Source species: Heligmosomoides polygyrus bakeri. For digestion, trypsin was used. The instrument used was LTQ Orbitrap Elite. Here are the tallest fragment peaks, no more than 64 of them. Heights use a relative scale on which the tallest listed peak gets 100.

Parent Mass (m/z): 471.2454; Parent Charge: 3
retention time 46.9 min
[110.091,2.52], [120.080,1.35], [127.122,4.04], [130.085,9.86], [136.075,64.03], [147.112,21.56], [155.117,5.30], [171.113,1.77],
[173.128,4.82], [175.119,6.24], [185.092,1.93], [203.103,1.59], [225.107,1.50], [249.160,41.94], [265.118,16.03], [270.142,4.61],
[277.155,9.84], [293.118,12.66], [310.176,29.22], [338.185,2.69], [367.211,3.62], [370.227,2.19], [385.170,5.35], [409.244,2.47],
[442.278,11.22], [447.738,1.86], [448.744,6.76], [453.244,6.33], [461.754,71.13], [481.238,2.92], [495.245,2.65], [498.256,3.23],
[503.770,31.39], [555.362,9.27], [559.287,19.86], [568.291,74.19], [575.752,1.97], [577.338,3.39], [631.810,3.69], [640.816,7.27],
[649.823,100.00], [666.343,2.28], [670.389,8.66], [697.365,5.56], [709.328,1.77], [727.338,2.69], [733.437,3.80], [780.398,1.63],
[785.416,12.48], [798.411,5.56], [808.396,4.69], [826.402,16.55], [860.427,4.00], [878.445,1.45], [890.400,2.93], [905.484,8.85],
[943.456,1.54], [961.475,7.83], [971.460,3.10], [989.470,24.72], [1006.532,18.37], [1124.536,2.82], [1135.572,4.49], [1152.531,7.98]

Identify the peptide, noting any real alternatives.
IYETGDRPAVYK (confident, 99%)

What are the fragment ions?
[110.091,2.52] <?>, [120.080,1.35] <?>, [127.122,4.04] <?>, [130.085,9.86] <y(1)-NH3>, [136.075,64.03] <imm(Y)>, [147.112,21.56] <y(1)>, [155.117,5.30] <?>, [171.113,1.77] <int(AV)>,
[173.128,4.82] <?>, [175.119,6.24] <?>, [185.092,1.93] <?>, [203.103,1.59] <?>, [225.107,1.50] <?>, [249.160,41.94] <a(2)>, [265.118,16.03] <?>, [270.142,4.61] <?>,
[277.155,9.84] <b(2)>, [293.118,12.66] <?>, [310.176,29.22] <y(2)>, [338.185,2.69] <?>, [367.211,3.62] <?>, [370.227,2.19] <?>, [385.170,5.35] <?>, [409.244,2.47] <y(3)>,
[442.278,11.22] <?>, [447.738,1.86] <?>, [448.744,6.76] <?>, [453.244,6.33] <y(8)++>, [461.754,71.13] <?>, [481.238,2.92] <?>, [495.245,2.65] <?>, [498.256,3.23] <?>,
[503.770,31.39] <y(9)++>, [555.362,9.27] <?>, [559.287,19.86] <y(10)-H2O++>, [568.291,74.19] <y(10)++>, [575.752,1.97] <?>, [577.338,3.39] <y(5)>, [631.810,3.69] <?>, [640.816,7.27] <y(11)-H2O++>,
[649.823,100.00] <y(11)++>, [666.343,2.28] <?>, [670.389,8.66] <?>, [697.365,5.56] <?>, [709.328,1.77] <?>, [727.338,2.69] <?>, [733.437,3.80] <y(6)>, [780.398,1.63] <?>,
[785.416,12.48] <?>, [798.411,5.56] <?>, [808.396,4.69] <?>, [826.402,16.55] <?>, [860.427,4.00] <?>, [878.445,1.45] <?>, [890.400,2.93] <?>, [905.484,8.85] <y(8)>,
[943.456,1.54] <?>, [961.475,7.83] <?>, [971.460,3.10] <?>, [989.470,24.72] <?>, [1006.532,18.37] <y(9)>, [1124.536,2.82] <?>, [1135.572,4.49] <y(10)>, [1152.531,7.98] <?>